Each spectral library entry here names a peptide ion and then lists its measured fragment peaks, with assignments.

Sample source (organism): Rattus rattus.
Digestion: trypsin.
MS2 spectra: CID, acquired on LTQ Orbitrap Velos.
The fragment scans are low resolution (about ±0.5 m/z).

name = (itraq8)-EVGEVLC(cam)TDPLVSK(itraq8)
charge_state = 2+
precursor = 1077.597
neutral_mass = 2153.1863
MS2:
[434.32, 15] b1 or y1-NH3;
[451.35, 7] y1;
[533.31, 12] b2;
[538.35, 16] y2;
[590.41, 5] b3;
[637.52, 6] y3;
[691.48, 5] a4;
[719.49, 26] b4;
[720.45, 6] b4 M+1;
[818.57, 28] b5;
[819.57, 8] b5 M+1;
[846.84, 5];
[847.67, 88] y5;
[848.64, 26] y5 M+1;
[931.63, 24] b6;
[932.62, 6] b6 M+1;
[962.66, 5] y6;
[1091.61, 7] b7;
[1192.63, 5] b8;
[1223.64, 14] y8;
[1224.71, 7] y8 M+1;
[1289.62, 7] b9-H2O;
[1307.65, 100] b9;
[1308.64, 46] b9 M+1;
[1336.74, 14] y9;
[1337.74, 7] y9 M+1;
[1435.79, 7] y10;
[1436.87, 5] y10 M+1;
[1517.78, 9] b11;
[1616.82, 10] b12;
[1617.82, 11] b12 M+1;
[1621.82, 11] y12;
[1622.85, 8] y12 M+1;
[1703.92, 5];
[1720.95, 12] y13;
[1721.92, 9] y13 M+1;
[1850.11, 19];
[1851.06, 19];
[1935.86, 5];
[1936.81, 5]
Probability correct: 99%

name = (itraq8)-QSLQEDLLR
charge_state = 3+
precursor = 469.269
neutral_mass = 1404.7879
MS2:
[175.11, 14] y1;
[251.73, 18];
[288.30, 12] y2;
[294.23, 17];
[303.37, 8];
[308.34, 63];
[317.35, 21];
[329.28, 8];
[372.43, 14] b4-H2O++;
[378.47, 19];
[381.42, 17] b4++;
[387.26, 21] y6++;
[387.96, 12];
[396.87, 12];
[401.52, 11];
[410.56, 8];
[428.17, 9];
[433.38, 51] b1;
[434.41, 15] b1 M+1;
[437.23, 27];
[438.31, 7];
[443.94, 12] y7++;
[487.46, 10] y8++;
[502.31, 42] b2-H2O;
[503.42, 12];
[516.33, 27] y4;
[520.31, 40] b2;
[560.00, 14] b7++;
[570.58, 19];
[573.30, 7];
[584.30, 24];
[585.36, 9];
[615.43, 11] b3-H2O;
[616.54, 13] b8++;
[633.44, 36] b3;
[645.41, 63] y5;
[646.40, 19] y5 M+1;
[756.50, 9];
[773.49, 100] y6;
[774.51, 35] y6 M+1
Probability correct: 99%

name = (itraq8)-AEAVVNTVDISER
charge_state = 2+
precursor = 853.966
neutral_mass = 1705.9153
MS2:
[304.24, 100] y2;
[305.29, 29];
[376.36, 46] b1;
[418.38, 22];
[451.38, 36];
[504.31, 80] y4;
[505.31, 65];
[522.35, 16];
[576.37, 55] b3;
[593.44, 16];
[619.44, 17] y5;
[629.41, 25];
[662.49, 15];
[675.49, 49] b4;
[708.54, 33];
[774.61, 26] b5;
[815.81, 37];
[819.57, 38] y7;
[820.60, 19] y7 M+1;
[821.81, 81];
[822.65, 28];
[933.61, 29] y8;
[934.59, 17] y8 M+1;
[940.33, 20];
[964.01, 17];
[987.66, 16];
[1032.65, 48] y9;
[1033.65, 26] y9 M+1;
[1058.71, 17];
[1131.70, 33] y10;
[1132.69, 19] y10 M+1;
[1202.75, 40] y11;
[1203.73, 53] b9;
[1204.74, 20] b9 M+1;
[1224.73, 17];
[1331.75, 29] y12;
[1332.74, 23] y12 M+1;
[1402.85, 72];
[1403.87, 57];
[1404.89, 21]
Probability correct: 99%